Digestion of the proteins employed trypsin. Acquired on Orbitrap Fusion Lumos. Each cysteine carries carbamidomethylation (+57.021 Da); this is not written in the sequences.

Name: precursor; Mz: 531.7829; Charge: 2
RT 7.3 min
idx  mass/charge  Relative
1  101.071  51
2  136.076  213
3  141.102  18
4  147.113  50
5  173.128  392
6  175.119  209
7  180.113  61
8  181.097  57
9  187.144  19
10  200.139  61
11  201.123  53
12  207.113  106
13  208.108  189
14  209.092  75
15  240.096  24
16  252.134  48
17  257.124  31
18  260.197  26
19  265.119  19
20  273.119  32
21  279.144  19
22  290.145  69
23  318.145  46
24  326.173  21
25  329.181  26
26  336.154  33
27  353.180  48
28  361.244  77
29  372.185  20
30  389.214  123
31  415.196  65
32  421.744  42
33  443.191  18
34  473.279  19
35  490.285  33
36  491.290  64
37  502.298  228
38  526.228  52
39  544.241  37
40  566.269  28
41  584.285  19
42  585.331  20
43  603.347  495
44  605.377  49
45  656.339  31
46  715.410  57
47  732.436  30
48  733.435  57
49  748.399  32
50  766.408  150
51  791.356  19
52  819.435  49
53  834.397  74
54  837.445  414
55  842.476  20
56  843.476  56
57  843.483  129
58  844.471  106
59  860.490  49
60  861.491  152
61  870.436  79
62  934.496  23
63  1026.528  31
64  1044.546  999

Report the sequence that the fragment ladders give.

The precursor at m/z 531.7829 with charge 2+ has a neutral mass of 1061.551 Da.

Reading from the C-terminal end, the y series starts at water plus a proton (19.018):
y1 175.119: +156.101 = R
y2 290.145: +115.026 = D
y3 389.214: +99.069 = V
y4 502.298: +113.084 = L/I
y5 603.347: +101.049 = T
y6 766.408: +163.061 = Y
y7 837.445: +71.037 = A
y8 934.496: +97.051 = P
From the final y ion to the whole peptide (MH+): 128.06 = Q

We match the spectrum to QPAYTLVDR, calculated mass 1061.551 Da. These steps cannot tell L from I.

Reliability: very high, 99%
Annotated peaks:
* 101.071 = a1
* 136.076 = imm Y
* 175.119 = y1
* 208.108 = b2-H2O
* 209.092 = b2-NH3
* 265.119 = internal YT
* 273.119 = y2-NH3
* 279.144 = b3-H2O
* 290.145 = y2
* 318.145 = internal AYT-H2O
* 336.154 = internal AYT
* 372.185 = y3-NH3
* 389.214 = y3
* 443.191 = b4-NH3
* 502.298 = y4
* 544.241 = b5-NH3
* 585.331 = y5-H2O
* 603.347 = y5
* 656.339 = b6-H2O
* 748.399 = y6-H2O
* 766.408 = y6
* 819.435 = y7-H2O
* 837.445 = y7
* 870.436 = b8-H2O
* 934.496 = y8